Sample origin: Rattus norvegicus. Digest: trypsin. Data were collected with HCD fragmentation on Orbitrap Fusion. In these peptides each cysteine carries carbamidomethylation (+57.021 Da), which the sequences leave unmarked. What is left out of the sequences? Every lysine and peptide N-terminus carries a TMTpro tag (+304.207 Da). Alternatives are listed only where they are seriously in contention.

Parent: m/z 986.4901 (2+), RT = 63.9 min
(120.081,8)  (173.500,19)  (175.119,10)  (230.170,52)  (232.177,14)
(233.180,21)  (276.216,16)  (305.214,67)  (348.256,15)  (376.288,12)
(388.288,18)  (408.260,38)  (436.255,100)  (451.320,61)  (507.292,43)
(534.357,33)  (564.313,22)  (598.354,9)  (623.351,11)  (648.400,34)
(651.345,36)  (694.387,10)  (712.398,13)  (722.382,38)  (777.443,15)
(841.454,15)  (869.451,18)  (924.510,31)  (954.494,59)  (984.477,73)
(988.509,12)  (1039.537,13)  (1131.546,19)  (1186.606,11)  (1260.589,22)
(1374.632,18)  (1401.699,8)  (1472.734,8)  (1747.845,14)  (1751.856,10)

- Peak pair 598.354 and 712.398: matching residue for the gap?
  The separation is 114.044, consistent with asparagine (N) at residue mass 114.043.

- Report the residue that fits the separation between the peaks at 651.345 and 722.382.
  The observed gap, 71.037, agrees with the residue mass of alanine (A), 71.037.

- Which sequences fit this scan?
  MAGSAFDFENM[+15.9949]K
Match confidence: very strong
Competing matches: -

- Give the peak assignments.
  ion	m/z
y1	451.320
y2	598.354
y3	712.398
y5	988.509
b1	436.255
b2	507.292
b3	564.313
b4	651.345
b5	722.382
b6	869.451
b7	984.477
b8	1131.546
b9	1260.589
b10	1374.632
y2-CH4SO	534.357
y3-CH4SO	648.400
y3-H2O	694.387
y4-CH4SO	777.443
y5-CH4SO	924.510
y6-CH4SO	1039.537
y7-CH4SO	1186.606
y10-CH4SO	1401.699
y11-CH4SO	1472.734
a1	408.260
a4	623.351
a6	841.454
precursor-CH4SO++	954.494
Imm-F	120.081
cleaved tag	305.214

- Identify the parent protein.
  Rab GDP dissociation inhibitor alpha (Gdi1, P50398), residues 424 to 435.